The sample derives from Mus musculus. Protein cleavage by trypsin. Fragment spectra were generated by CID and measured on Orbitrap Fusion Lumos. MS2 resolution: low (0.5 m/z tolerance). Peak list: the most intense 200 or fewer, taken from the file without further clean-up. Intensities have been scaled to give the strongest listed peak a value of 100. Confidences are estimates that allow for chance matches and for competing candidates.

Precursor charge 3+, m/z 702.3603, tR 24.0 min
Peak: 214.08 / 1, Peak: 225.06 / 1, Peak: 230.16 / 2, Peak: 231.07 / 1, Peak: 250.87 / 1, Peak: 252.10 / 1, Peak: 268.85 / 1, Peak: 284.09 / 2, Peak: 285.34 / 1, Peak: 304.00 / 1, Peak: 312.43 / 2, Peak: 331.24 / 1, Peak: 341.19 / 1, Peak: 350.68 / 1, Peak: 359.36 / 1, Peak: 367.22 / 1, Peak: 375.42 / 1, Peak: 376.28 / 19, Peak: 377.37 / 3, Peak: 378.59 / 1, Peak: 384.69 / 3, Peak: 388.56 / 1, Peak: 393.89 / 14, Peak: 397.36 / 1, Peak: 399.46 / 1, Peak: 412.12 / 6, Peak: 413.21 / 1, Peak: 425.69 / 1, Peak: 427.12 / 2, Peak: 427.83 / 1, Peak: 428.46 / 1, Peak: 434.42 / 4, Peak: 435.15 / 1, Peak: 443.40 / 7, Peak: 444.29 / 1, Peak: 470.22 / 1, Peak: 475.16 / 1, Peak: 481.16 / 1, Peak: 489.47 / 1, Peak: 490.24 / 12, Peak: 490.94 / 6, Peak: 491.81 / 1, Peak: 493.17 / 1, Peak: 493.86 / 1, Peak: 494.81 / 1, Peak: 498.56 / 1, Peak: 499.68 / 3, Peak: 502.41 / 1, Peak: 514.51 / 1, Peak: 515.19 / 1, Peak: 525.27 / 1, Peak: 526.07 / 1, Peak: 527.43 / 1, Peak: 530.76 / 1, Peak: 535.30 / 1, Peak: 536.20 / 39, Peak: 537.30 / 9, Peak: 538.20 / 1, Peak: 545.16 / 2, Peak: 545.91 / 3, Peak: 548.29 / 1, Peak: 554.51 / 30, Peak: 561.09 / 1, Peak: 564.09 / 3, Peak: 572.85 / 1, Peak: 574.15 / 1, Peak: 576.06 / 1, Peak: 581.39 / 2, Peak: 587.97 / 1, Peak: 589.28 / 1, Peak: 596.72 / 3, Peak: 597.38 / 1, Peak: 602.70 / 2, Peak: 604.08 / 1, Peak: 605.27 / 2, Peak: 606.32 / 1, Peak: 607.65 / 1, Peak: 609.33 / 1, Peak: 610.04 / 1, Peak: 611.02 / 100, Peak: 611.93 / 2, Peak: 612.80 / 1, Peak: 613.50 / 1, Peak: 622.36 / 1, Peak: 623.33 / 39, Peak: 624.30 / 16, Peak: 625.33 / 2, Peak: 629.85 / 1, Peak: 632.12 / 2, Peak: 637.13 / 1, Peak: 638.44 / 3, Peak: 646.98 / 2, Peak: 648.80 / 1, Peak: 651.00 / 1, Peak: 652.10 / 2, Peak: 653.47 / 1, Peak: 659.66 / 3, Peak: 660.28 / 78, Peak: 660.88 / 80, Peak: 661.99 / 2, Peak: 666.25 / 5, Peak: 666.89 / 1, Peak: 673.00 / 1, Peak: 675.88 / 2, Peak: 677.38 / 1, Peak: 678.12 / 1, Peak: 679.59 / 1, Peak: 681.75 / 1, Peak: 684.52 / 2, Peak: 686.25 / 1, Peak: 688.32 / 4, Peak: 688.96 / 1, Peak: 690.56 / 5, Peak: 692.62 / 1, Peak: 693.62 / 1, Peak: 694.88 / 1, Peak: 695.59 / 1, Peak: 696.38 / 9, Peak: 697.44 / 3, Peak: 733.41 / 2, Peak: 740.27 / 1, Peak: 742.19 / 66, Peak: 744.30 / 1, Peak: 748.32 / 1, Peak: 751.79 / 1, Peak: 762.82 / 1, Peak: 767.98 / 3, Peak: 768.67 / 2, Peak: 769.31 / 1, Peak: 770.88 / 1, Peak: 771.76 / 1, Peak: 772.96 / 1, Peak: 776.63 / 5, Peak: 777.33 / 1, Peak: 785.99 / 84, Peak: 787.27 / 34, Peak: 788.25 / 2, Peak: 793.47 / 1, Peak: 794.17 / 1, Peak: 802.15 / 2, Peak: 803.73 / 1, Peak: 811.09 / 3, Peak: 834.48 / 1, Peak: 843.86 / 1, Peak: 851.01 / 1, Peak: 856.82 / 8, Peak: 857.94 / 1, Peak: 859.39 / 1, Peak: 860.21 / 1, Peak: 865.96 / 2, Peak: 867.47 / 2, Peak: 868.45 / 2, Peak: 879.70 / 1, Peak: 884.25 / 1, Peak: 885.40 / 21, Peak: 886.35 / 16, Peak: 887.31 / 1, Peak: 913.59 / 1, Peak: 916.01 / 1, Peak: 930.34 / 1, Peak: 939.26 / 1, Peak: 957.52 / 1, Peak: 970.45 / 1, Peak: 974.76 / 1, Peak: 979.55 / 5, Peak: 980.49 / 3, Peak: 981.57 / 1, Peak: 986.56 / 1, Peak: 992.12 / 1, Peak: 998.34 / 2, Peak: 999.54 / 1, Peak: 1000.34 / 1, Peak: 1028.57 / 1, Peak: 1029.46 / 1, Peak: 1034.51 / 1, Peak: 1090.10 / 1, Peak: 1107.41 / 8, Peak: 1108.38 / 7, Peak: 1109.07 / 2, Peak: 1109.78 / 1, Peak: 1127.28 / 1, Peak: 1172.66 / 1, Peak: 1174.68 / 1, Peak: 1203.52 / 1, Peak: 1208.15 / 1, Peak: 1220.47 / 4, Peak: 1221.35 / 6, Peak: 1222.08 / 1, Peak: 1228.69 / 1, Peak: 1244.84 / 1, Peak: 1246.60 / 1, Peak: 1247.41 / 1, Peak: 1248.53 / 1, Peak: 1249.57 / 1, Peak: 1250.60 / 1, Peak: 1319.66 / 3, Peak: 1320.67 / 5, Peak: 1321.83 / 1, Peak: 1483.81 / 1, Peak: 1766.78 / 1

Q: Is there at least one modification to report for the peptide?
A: Yes. Modification list: a TMT 6/10/11-plex tag on the N-terminus, carbamidomethylation on C13 and a TMT 6/10/11-plex tag on K14.

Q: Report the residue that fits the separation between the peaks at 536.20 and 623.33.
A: The peaks are 87.13 apart, matching serine (S) with residue mass 87.03.

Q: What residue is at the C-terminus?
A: Lysine, written K.

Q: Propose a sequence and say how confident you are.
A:
1. [TMT6plex]-TSYDPGEQIVYSC[Carbamidomethyl]K[TMT6plex] (confidence 0.99)

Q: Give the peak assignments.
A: 376.28 (y1); 536.20 (y2); 623.33 (y3); 393.89 (y4^2); 885.40 (y5); 443.40 (y5^2); 499.68 (y6^2); 979.55 (b7); 490.24 (b7^2); 1107.41 (b8); 554.51 (b8^2); 1220.47 (b9); 611.02 (b9^2); 1319.66 (b10); 660.28 (b10^2); 742.19 (b11^2); 867.47 (y5-H2O); 545.16 (b8-H2O^2); 856.82 (b13-H2O^2 or b13-NH3^2); 377.37 (y1+i); 537.30 (y2+i); 624.30 (y3+i)

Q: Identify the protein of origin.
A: Beta-2-glycoprotein 1 (Apoh, Q01339), residues 39 to 52; number of other genes with the same peptide: 1.

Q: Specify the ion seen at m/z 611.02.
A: m/z: 611.02 | Ion: b9^2 | Description: the first 9 residues (TSYDPGEQI), charge 2+

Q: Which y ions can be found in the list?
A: y1, y2, y3, y4, y5 and y6.

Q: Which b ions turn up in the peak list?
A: b7, b8, b9, b10 and b11.